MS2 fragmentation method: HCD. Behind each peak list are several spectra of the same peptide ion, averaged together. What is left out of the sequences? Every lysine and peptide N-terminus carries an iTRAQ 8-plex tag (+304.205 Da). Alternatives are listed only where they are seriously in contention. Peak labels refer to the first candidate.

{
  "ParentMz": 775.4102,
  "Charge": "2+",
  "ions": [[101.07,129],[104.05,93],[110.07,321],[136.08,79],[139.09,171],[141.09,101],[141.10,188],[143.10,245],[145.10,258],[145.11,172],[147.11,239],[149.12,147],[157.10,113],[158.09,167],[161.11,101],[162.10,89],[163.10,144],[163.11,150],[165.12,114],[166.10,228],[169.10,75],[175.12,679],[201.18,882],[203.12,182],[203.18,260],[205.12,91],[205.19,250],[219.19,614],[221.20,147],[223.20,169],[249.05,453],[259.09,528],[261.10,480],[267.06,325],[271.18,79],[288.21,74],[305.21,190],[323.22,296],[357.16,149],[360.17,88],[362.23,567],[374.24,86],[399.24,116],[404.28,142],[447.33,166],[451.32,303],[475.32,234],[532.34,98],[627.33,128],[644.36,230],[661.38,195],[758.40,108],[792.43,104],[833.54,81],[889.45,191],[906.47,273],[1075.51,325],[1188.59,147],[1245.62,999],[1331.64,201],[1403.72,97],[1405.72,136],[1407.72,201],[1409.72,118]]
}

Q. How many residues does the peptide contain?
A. It has 11 residues.

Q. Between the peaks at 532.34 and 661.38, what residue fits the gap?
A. Observed 129.04, residue mass 129.04, matched to glutamate (E).

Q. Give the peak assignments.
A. 175.12 (y1 +R); 288.21 (y2 +L); 644.36 (y5 +PMQ); 758.40 (y6 +N); 889.45 (y7 +M); 1075.51 (y9 +GE); 1188.59 (y10 +L); 362.23 (b1 +G); 475.32 (b2 +L); 532.34 (b3 +G); 661.38 (b4 +E); 792.43 (b5 +M); 906.47 (b6 +N); 158.09 (y1-NH3); 271.18 (y2-NH3); 399.24 (y3-NH3); 627.33 (y5-NH3); 447.33 (a2); 357.16 (int(PMQ)); 101.07 (Imm-Q); 104.05 (Imm-M); 305.21 (tag ion)

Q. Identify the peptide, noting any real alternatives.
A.
1. GLGEMNPMQLR, probability 0.99

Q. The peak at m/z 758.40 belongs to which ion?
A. The annotation at m/z 758.40 is y6, which stands for the last 6 residues (NPMQLR), charge 1+.

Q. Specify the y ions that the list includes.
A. y1, y2, y5, y6, y7, y9 and y10.